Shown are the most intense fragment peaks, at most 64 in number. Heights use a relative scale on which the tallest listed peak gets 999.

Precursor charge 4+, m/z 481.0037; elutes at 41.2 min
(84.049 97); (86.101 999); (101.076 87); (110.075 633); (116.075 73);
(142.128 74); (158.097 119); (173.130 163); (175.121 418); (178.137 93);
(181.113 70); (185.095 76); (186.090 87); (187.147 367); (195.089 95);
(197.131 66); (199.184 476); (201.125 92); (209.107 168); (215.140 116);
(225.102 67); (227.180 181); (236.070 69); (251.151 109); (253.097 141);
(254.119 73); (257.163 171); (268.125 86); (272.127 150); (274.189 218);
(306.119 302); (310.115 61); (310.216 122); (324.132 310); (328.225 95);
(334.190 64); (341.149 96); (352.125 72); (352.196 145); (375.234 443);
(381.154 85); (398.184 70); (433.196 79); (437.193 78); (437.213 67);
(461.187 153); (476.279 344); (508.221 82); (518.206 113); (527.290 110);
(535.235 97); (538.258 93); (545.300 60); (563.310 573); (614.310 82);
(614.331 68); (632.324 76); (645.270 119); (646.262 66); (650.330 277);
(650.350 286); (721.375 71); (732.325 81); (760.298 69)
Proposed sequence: ILTLHADHGQNASSTTVR (almost certain)
Mods: none | From protein: Citrate synthase (gltA, Q9ZN37) | Precursor neutral mass: 1919.986 Da
Fragment assignments: y(1) 175.121, a(2) 199.184, b(2) 227.180, y(2)-NH3 257.163, y(2) 274.189, internal DHG 310.115, b(3)-H2O 310.216, internal HAD 324.132, b(3) 328.225, y(7)-H2O(2+) 352.196, y(3) 375.234, internal ADHG 381.154, internal HGQN 437.193, internal LHAD 437.213, y(4) 476.279, y(5)-H2O 545.300, y(5) 563.310, y(6)-H2O 632.324, y(6) 650.350, y(7) 721.375, y(14)-NH3(2+) 732.325

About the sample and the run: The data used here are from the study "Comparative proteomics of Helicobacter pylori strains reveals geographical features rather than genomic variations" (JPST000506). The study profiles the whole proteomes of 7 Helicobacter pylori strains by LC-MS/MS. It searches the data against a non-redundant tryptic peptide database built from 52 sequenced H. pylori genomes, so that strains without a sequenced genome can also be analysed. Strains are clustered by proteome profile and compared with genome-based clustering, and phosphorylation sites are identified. Experimental condition: organism: Helicobacter pylori. Protein digestion was performed with trypsin.